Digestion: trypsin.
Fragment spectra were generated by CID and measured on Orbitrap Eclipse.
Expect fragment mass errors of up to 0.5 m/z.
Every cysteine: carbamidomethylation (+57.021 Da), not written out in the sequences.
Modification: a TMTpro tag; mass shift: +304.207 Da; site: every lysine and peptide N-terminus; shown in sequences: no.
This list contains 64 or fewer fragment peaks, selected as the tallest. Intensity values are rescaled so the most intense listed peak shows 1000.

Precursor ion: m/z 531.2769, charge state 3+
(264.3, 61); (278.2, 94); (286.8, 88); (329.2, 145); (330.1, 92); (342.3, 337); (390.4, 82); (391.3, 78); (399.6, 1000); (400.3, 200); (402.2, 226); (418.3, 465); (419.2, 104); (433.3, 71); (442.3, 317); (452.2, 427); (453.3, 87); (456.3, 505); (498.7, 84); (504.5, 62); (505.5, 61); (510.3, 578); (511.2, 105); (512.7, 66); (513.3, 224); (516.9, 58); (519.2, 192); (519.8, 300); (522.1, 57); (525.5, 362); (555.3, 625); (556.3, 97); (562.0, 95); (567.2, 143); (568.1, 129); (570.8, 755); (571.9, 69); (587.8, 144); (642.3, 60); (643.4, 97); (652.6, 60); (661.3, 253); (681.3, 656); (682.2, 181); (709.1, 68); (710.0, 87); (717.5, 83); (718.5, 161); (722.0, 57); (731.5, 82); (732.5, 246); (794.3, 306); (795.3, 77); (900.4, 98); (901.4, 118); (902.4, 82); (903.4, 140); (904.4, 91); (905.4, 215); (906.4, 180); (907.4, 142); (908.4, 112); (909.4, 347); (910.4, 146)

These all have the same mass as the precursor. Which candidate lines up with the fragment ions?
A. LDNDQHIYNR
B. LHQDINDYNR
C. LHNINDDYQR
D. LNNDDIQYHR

The answer is B. Matched b and y ions by option: 6 for A, 17 for B, 7 for C and 3 for D.

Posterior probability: 0.99
Marked peaks: 278.2: b2++; 342.3: b3++; 390.4: a1; 399.6: b4++; 418.3: b1; 419.2: b1 iso1; 452.2: y3; 453.3: y3 iso1; 456.3: b5++; 513.3: b6++; 519.2: y8++; 525.5: precursor-H2O+++; 555.3: b2; 556.3: b2 iso1; 567.2: y4; 570.8: b7++; 587.8: y9++; 643.4: b8-H2O++; 652.6: b8++; 681.3: y5; 682.2: y5 iso1; 794.3: y6; 795.3: y6 iso1; 909.4: y7; 910.4: y7 iso1